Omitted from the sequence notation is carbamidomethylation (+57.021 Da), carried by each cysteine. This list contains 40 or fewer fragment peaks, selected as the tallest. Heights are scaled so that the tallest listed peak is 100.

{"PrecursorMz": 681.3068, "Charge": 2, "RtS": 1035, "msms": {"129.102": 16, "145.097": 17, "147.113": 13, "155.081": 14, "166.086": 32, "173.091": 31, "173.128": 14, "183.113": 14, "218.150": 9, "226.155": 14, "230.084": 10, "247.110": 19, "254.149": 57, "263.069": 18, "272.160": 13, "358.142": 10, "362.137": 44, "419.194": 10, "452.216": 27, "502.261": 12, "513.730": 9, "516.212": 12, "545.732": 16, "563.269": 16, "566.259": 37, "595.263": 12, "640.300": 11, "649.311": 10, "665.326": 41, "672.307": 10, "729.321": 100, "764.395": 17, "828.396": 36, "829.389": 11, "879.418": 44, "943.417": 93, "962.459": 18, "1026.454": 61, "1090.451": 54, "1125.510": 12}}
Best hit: ATVM[Oxidation]DVYNSM[Oxidation]AK
Probability correct: 99%
Modifications: oxidation on M4 and oxidation on M10
Chemical formula: C56H92N14O21S2
Intensity explained: 86%
Cleavages seen: 9 of 11
Explained peaks:
y(6)	729.321
y(8)	943.417
y(9)-CH4SO	1026.454
b(3)-H2O	254.149
y(9)	1090.451
int(VM[Oxidation]D)	362.137
y(8)-CH4SO	879.418
y(6)-CH4SO	665.326
y(5)	566.259
y(7)	828.396
b(2)	173.091
y(4)	452.216
int(VM[Oxidation])	247.110
int(M[Oxidation]D)	263.069
y(7)-CH4SO	764.395
a(2)	145.097
y(10)-CH4SO²⁺	563.269
y(9)²⁺	545.732
y(1)-H2O	129.102
b(2)-H2O	155.081
y(1)	147.113
b(3)	272.160
y(10)²⁺	595.263
b(5)-H2O	516.212
y(5)-CH4SO	502.261
precursor-H2O²⁺	672.307
b(4)	419.194
precursor-CH4SO²⁺	649.311
y(9)-CH4SO²⁺	513.730
y(2)	218.150

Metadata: Proteins were proteolysed with trypsin. Fragmentation used: HCD.